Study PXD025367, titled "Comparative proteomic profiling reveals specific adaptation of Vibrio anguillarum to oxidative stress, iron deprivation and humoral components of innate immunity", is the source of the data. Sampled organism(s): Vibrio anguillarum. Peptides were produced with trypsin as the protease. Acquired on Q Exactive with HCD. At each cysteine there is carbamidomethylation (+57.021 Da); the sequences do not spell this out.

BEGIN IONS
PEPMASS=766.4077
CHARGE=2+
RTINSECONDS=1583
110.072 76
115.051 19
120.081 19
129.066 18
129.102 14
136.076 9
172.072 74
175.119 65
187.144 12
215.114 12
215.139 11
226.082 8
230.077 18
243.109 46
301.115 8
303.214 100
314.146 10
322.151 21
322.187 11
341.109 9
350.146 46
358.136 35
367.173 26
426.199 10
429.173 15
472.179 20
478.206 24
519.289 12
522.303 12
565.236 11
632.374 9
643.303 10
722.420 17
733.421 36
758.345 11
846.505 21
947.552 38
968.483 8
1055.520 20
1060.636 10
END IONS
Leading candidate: (carb)-AGANDLTITLTDKR [85%]
Modified residues: carbamylation on the N-terminus
Elemental formula: C63H110N20O24
Monoisotopic mass: 1530.8002 Da
Mass error: +0.4 ppm
Matched intensity: 61%
Measured neutral mass: 1530.801 Da
Ion assignments: {"y2": 303.21, "b2": 172.07, "y1": 175.12, "b3": 243.11, "y8": 947.55, "y6": 733.42, "internal-GAND": 358.14, "y7": 846.51, "b5": 472.18, "b1": 115.05, "internal-GA": 129.07, "internal-ND": 230.08, "y9-NH3²⁺": 522.30, "y4": 519.29, "a3": 215.11, "internal-LT-CO": 187.14, "internal-LT": 215.14, "y9": 1060.64, "y5": 632.37, "internal-AND": 301.12}